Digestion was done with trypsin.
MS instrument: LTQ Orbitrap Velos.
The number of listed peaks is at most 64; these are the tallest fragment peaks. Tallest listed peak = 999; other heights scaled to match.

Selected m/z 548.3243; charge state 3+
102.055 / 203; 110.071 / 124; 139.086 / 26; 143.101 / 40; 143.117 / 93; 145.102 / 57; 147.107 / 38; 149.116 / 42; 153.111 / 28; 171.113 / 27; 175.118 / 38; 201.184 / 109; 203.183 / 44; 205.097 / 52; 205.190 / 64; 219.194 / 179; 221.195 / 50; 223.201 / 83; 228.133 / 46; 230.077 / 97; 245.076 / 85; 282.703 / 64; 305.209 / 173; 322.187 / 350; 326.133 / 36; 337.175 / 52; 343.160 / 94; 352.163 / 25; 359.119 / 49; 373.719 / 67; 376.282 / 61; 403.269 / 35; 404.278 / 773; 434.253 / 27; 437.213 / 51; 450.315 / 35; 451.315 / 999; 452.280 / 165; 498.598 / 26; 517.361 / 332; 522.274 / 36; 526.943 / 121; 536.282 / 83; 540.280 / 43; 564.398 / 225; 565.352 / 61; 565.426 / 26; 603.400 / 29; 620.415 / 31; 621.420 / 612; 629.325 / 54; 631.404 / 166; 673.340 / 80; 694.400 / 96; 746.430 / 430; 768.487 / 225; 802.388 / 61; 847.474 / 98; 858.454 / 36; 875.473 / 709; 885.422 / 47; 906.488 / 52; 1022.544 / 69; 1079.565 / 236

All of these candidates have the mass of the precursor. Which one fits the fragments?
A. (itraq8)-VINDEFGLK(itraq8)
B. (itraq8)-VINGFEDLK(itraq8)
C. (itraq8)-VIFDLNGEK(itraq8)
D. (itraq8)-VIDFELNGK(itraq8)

Select A ((itraq8)-VINDEFGLK(itraq8)). Matched b and y ions per candidate: 12 for A, 7 for B, 3 for C and 3 for D.

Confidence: very strong
Fragment assignments:
immonium E	102.055
int. GL-CO	143.117
int. GL	171.113
int. FG	205.097
int. IN	228.133
int. ND	230.077
int. DE	245.076
y2²⁺	282.703
cleaved tag	305.209
int. IND	343.160
int. NDE	359.119
a1	376.282
b1	404.278
y1	451.315
b2	517.361
y2	564.398
y3	621.420
b3	631.404
b4	746.430
y4	768.487
a5	847.474
b5	875.473
b6	1022.544
b7	1079.565